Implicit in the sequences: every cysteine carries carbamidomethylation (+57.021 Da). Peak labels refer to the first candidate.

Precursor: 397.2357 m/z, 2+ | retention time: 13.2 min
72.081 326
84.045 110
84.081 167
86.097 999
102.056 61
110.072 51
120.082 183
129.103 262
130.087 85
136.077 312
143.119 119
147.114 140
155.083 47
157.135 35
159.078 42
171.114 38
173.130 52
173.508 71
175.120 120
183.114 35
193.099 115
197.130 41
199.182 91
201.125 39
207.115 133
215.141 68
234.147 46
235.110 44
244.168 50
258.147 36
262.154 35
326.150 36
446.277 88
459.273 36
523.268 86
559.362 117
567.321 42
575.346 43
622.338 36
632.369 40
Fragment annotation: no assignments
Interpretation: no reliable match
Neutral mass: 792.457 Da

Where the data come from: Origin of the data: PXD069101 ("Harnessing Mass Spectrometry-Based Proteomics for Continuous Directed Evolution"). The biological source of the sample is Saccharomyces cerevisiae. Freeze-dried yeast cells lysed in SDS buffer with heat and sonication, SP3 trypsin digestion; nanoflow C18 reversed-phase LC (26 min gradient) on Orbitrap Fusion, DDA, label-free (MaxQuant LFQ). Recorded for this sample: method: nano C18 LC, Orbitrap Fusion DDA, label-free. Digested with trypsin. Peptides were fragmented with HCD.